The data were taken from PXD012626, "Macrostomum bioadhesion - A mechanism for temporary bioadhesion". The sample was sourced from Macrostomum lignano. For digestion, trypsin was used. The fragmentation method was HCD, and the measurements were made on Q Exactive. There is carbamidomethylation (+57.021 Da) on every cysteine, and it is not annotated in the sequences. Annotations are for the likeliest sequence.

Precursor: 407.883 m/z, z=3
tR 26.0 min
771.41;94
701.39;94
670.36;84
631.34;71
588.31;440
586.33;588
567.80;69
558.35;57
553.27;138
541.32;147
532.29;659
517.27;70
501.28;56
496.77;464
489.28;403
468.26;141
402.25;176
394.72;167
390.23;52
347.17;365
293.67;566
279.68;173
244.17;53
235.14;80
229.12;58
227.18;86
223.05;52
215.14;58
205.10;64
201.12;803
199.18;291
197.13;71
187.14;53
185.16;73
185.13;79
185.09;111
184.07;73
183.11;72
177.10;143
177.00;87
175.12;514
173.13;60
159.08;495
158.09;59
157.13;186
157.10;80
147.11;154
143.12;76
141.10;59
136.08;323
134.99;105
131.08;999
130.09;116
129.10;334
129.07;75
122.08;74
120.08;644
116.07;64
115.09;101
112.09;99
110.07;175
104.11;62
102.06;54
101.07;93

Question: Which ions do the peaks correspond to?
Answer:
  131.08 a_2
  532.29 y_10^2
  120.08 imm F
  175.12 y_1
  159.08 b_2
  496.77 y_9^2
  279.68 y_5^2
  394.72 y_7^2
  541.32 y_5-17
  468.26 y_8^2
  112.09 imm R-17
  771.41 y_7-17
  670.36 y_6-17
  567.80 y_11^2
  158.09 y_1-17
  558.35 y_5
  102.06 imm E

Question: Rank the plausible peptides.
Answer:
  SAAGFTEGGLRR [almost certain, 99%]